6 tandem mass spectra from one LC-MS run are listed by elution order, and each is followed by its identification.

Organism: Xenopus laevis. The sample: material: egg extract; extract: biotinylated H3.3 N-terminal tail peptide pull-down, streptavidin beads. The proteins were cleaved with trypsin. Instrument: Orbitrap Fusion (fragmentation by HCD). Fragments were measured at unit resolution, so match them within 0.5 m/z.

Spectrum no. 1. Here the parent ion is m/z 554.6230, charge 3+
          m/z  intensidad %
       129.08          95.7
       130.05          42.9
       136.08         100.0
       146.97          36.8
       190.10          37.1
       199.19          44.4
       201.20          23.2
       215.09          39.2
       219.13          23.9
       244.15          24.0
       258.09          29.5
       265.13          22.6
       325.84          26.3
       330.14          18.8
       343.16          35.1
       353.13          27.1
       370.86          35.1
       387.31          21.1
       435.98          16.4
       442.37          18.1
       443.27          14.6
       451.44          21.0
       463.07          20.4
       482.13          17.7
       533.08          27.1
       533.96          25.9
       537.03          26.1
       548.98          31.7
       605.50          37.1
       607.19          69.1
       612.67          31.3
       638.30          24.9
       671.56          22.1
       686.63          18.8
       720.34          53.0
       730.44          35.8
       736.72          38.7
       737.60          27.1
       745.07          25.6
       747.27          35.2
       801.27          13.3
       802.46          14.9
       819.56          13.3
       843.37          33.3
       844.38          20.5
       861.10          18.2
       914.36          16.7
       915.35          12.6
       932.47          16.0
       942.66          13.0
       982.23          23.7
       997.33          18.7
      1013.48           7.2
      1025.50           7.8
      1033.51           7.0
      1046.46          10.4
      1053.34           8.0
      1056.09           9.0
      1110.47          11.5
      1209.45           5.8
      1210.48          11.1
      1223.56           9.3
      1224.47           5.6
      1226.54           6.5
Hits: {"[Acetyl]-M[Oxidation]MGRPVLVLSQNMK": "95%"}
Elemental formula: C70H124N20O20S3 | Calculated monoisotopic mass: 1660.8463 Da | Share of listed intensity explained: 31% | Bonds covered: 7 of 13
Peak labels:
y(1)-H2O: 129.08
y(5): 607.19
y(6): 720.34
y(13)++: 736.72
b(1): 190.10
y(1): 146.97
b(6): 730.44
b(7): 843.37
precursor-H2O+++: 548.98
y(12)++: 671.56
b(7) isotope: 844.38
y(8): 932.47
y(7): 819.56
y(9)-H2O: 1013.48

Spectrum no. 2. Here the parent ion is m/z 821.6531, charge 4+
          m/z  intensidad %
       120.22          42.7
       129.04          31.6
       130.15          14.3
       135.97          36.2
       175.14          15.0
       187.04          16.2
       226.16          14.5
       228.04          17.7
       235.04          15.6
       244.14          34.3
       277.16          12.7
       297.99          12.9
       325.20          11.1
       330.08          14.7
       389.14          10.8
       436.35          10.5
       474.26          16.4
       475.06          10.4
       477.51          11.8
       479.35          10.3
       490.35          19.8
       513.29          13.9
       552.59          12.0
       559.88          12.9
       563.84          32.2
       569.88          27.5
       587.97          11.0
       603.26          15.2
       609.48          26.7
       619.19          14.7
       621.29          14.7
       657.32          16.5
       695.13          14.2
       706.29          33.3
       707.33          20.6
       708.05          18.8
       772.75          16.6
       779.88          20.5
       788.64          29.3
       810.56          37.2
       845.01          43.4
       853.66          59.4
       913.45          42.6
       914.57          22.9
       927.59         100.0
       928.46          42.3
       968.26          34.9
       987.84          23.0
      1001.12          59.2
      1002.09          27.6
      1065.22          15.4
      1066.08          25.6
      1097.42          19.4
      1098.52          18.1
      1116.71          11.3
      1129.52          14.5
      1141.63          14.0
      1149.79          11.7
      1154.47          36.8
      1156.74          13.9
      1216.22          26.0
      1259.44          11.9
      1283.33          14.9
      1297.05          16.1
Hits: {"RALSAQHQSRIEIESFFEGEDFSETLTR": "99%"}
Elemental formula: C142H219N41O49 | Calculated monoisotopic mass: 3282.5905 Da | Share of listed intensity explained: 44% | Bonds covered: 13 of 27
Peak labels:
b(16)++: 927.59
y(7) or b(15)++: 853.66
b(17)++: 1001.12
b(15)-H2O++: 845.01
immonium F: 120.22
b(14)++: 810.56
y(10): 1154.47
y(8): 968.26
y(6): 706.29
a(1): 129.04
b(15)+++: 569.88
b(21)++: 1216.22
y(4) or b(9)++: 490.35
y(9): 1097.42
b(2): 228.04
y(1): 175.14
y(11): 1283.33
y(5): 619.19
y(3): 389.14

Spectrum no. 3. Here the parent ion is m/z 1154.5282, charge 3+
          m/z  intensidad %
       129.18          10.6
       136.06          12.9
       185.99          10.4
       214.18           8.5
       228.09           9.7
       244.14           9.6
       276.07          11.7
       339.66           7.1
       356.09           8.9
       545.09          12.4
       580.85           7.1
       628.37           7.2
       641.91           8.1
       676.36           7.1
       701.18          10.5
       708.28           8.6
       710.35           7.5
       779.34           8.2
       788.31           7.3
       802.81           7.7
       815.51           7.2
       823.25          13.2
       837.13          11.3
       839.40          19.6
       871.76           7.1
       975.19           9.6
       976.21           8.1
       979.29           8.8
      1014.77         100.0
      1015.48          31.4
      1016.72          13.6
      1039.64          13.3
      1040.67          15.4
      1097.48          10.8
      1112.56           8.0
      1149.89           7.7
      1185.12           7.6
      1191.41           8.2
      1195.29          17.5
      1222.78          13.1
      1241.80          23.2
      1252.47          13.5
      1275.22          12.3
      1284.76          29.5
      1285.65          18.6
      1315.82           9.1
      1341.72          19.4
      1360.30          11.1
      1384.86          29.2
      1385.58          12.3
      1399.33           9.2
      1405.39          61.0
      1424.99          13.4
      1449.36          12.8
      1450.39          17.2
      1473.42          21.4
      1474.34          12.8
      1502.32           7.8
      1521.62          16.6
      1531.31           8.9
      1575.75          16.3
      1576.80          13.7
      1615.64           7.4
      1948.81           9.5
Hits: {"LNSSYESLSGGSTTEGFEDFTGGVAEMYELRK": "90%"}
Elemental formula: C149H225N37O56S | Calculated monoisotopic mass: 3460.5617 Da | Share of listed intensity explained: 36% | Bonds covered: 10 of 31 | Protein: Calpain-1 catalytic subunit (capn11.L, Q6PAF2)
Peak labels:
y(28)-H2O+++: 1014.77
y(24)++: 1284.76
y(26)++: 1384.86
y(6): 839.40
y(28)-H2O++: 1521.62
y(11): 1252.47
y(18)++ or y(8): 1039.64
immonium Y: 136.06
y(27)++: 1449.36
y(4): 545.09
y(1)-H2O: 129.18
b(2): 228.09
y(17)++: 975.19
y(17): 1948.81
y(5): 708.28
y(22)-H2O+++: 802.81
y(14): 1615.64
b(6)-H2O: 676.36

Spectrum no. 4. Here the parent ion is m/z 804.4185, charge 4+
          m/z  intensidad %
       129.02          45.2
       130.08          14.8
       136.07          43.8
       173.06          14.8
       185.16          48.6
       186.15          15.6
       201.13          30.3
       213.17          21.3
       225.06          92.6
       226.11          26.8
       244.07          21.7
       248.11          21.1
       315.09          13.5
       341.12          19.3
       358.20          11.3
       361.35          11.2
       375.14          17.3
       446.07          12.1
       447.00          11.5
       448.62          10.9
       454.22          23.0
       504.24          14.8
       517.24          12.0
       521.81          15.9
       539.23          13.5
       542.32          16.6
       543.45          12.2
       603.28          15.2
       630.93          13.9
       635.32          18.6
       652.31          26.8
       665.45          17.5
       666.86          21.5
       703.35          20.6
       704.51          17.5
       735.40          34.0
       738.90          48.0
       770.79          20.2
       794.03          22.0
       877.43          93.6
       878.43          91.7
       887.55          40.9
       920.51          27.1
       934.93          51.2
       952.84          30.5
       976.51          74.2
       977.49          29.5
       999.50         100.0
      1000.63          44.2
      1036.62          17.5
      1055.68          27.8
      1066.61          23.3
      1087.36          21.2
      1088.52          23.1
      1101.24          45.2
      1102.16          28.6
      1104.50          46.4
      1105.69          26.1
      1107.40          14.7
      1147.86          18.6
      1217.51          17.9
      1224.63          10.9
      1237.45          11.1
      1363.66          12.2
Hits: {"SHPSILKIPNELFYDNELQVAANEMITK": "99%"}
Elemental formula: C144H228N36O45S | Calculated monoisotopic mass: 3213.6380 Da | Share of listed intensity explained: 45% | Bonds covered: 12 of 27
Peak labels:
b(17)++: 999.50
y(8): 877.43
b(2): 225.06
y(9): 976.51
b(16)++: 934.93
b(13)++: 738.90
y(10): 1104.50
y(1)-H2O: 129.02
immonium Y: 136.07
y(6): 735.40
y(9) isotope: 977.49
y(10) isotope: 1105.69
b(17)+++: 666.86
y(2): 248.11
b(6): 635.32
y(11) or y(21)-H2O++: 1217.51
b(12)++: 665.45
y(5)-H2O: 603.28
b(5)-H2O: 504.24
y(3): 361.35

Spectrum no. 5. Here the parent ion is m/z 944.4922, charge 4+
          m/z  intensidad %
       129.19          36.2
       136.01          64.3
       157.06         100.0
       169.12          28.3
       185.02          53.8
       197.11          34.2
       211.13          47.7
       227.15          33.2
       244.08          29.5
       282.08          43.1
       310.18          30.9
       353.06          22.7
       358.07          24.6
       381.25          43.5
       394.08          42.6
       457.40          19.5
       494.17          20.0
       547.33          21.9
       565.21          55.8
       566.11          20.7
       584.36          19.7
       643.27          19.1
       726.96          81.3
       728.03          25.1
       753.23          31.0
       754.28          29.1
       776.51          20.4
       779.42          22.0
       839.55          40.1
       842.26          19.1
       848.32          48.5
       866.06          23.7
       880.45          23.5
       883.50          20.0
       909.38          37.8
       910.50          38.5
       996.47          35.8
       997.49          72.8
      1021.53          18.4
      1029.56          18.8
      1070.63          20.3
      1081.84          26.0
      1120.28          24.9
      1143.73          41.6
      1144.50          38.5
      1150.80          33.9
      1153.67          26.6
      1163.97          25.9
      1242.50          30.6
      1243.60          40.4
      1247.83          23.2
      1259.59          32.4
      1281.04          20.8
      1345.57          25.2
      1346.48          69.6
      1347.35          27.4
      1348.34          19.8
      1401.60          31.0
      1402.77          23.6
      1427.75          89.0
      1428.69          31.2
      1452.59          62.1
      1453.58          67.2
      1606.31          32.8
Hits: {"SPPVLAPLFPEVEVPKEHWAVPLDSNSPVADFYK": "90%"}
Elemental formula: C179H264N40O50 | Calculated monoisotopic mass: 3773.9345 Da | Share of listed intensity explained: 41% | Bonds covered: 15 of 33
Peak labels:
a(2): 157.06
y(13)++: 726.96
y(13) isotope: 1453.58
immonium Y: 136.01
y(13): 1452.59
b(6): 565.21
b(2): 185.02
b(4): 381.25
b(3): 282.08
y(7): 839.55
y(20)++: 1150.80
y(28)++: 1606.31
y(2): 310.18
y(11): 1242.50
b(12): 1247.83
a(4): 353.06
b(6)-H2O: 547.33
b(6) isotope: 566.11
y(14)++: 776.51
b(5): 494.17
b(24)+++: 883.50
y(3): 457.40
y(5): 643.27

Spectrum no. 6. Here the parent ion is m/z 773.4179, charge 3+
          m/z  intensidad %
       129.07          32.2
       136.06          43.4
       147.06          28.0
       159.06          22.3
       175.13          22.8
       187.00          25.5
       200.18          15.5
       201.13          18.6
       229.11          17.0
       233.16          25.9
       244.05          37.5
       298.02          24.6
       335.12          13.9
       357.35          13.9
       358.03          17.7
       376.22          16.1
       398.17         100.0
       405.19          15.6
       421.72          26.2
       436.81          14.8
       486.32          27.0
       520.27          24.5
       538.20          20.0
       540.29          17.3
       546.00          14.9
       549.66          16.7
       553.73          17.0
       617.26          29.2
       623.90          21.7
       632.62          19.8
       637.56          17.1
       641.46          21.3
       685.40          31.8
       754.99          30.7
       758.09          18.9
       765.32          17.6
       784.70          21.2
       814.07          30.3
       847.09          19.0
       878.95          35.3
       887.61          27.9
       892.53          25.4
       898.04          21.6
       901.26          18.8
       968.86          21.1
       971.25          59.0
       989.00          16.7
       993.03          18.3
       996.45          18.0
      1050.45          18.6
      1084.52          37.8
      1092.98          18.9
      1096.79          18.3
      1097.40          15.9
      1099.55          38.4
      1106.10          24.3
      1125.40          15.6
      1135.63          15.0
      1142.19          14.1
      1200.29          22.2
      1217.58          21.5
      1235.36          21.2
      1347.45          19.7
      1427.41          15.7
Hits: {"YRISPPQEIQDLILNYLDK": "99%"}
Elemental formula: C106H168N26O32 | Calculated monoisotopic mass: 2317.2318 Da | Share of listed intensity explained: 29% | Bonds covered: 9 of 18 | Protein: Methyltransferase DDB_G0268948 (XB5885669.L, A0A1L8EX65)
Peak labels:
b(8): 971.25
immonium Y: 136.06
b(9): 1084.52
y(2)-H2O: 244.05
y(1)-H2O: 129.07
b(5): 617.26
y(1): 147.06
b(8)++: 486.32
b(7)++: 421.72
b(4): 520.27
y(10)-NH3: 1217.58
y(4): 538.20
y(6): 765.32
y(9)++: 553.73
a(3): 405.19